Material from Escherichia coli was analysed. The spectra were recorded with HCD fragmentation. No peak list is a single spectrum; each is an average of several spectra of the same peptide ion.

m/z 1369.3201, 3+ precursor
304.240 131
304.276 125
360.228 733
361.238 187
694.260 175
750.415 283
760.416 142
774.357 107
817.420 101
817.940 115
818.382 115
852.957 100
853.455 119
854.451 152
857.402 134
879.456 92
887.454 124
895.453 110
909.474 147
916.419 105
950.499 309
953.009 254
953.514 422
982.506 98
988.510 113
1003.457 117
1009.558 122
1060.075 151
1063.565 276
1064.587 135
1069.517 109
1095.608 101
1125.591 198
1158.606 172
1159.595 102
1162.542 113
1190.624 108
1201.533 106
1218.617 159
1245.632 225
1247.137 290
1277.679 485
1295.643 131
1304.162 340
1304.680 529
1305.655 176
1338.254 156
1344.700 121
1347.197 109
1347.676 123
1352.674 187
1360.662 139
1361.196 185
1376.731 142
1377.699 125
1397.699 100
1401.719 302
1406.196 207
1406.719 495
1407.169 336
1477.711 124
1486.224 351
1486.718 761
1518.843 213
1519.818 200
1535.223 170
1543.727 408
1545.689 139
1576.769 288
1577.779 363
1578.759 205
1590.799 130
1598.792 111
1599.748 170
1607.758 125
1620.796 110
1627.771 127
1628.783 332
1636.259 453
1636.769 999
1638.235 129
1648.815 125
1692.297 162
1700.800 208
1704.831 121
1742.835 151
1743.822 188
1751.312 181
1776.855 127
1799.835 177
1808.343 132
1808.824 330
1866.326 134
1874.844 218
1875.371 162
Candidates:
- FVLMNTEGQDC(+57.02)GFNGGEMTLSLADRWILAEFNQTIK [0.99]
Mods: carbamidomethylation on C11
Intensity explained: 60%
Protein: Valine--tRNA ligase (valS, P07118)
Protein positions: 651-686
Taxon: Escherichia coli
Peak assignments:
m/z 360.228: b(3)
m/z 361.238: y(3)
m/z 750.415: y(6)
m/z 817.420: y(13)^2+
m/z 818.382: b(7)-NH3
m/z 852.957: y(14)^2+
m/z 853.455: y(14)^2+ M+1
m/z 879.456: y(7)
m/z 909.474: y(15)^2+
m/z 950.499: y(8)
m/z 953.009: y(16)^2+
m/z 953.514: y(16)^2+ M+1
m/z 1003.457: b(9)-NH3
m/z 1009.558: y(17)^2+
m/z 1060.075: y(18)^2+
m/z 1063.565: y(9)
m/z 1125.591: y(19)^2+
m/z 1159.595: y(10)-NH3
m/z 1218.617: y(21)^2+
m/z 1247.137: y(22)^2+
m/z 1295.643: y(23)-NH3^2+
m/z 1304.162: y(23)^2+
m/z 1304.680: y(23)^2+ M+1
m/z 1344.700: y(11)-H2O
m/z 1377.699: y(24)^2+
m/z 1397.699: y(25)-NH3^2+
m/z 1406.196: y(25)^2+
m/z 1406.719: y(25)^2+ M+1
m/z 1477.711: y(26)-NH3^2+
m/z 1486.224: y(26)^2+
m/z 1486.718: y(26)^2+ M+1
m/z 1518.843: y(12)
m/z 1535.223: y(27)-NH3^2+
m/z 1543.727: y(27)^2+
m/z 1578.759: b(28)^2+
m/z 1598.792: y(28)-H2O^2+
m/z 1607.758: y(28)^2+
m/z 1627.771: y(29)-NH3^2+
m/z 1636.259: y(29)^2+
m/z 1636.769: y(29)^2+ M+1
m/z 1692.297: y(30)-NH3^2+
m/z 1700.800: y(30)^2+
m/z 1742.835: y(31)-NH3^2+
m/z 1743.822: b(31)-NH3^2+
m/z 1751.312: y(31)^2+
m/z 1799.835: y(32)-NH3^2+
m/z 1808.343: y(32)^2+
m/z 1808.824: y(32)^2+ M+1